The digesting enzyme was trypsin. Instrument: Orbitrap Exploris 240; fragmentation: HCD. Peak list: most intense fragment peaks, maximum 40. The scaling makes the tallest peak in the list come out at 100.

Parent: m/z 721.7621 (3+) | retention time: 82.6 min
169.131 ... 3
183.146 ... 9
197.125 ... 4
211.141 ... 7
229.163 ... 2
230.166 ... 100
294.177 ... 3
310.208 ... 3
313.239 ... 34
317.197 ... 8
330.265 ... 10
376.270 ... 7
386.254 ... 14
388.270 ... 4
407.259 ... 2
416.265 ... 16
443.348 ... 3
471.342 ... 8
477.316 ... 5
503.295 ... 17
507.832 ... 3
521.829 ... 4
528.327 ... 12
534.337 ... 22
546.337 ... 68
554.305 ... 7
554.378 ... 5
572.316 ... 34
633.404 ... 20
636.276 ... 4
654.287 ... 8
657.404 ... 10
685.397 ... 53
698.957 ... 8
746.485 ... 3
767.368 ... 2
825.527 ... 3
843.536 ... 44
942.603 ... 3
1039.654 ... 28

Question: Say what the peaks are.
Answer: 376.270 (y1 +K[TMT6plex]), 477.316 (y2 +T), 534.337 (y3 +G), 633.404 (y4 +V), 746.485 (y5 +I), 843.536 (y6 +P), 942.603 (y7 +V), 1039.654 (y8 +P), 698.957 (y9++ +K[TMT6plex]), 317.197 (b1 +[TMT6plex]-S), 416.265 (b2 +V), 503.295 (b3 +S), 654.287 (b4 +C[Trioxidation]), 767.368 (b5 +L), 825.527 (y6-H2O), 636.276 (b4-H2O), 554.305 (b6-NH3++), 388.270 (a2), 294.177 (internal PVP), 310.208 (internal VPI), 407.259 (internal PVPI), 554.378 (internal K[TMT6plex]PV), 230.166 (cleaved tag)

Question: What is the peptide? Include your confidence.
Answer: [TMT6plex]-SVSC[Trioxidation]LK[TMT6plex]PVPIVGTK[TMT6plex]
Est. probability: 0.90
Runners-up: -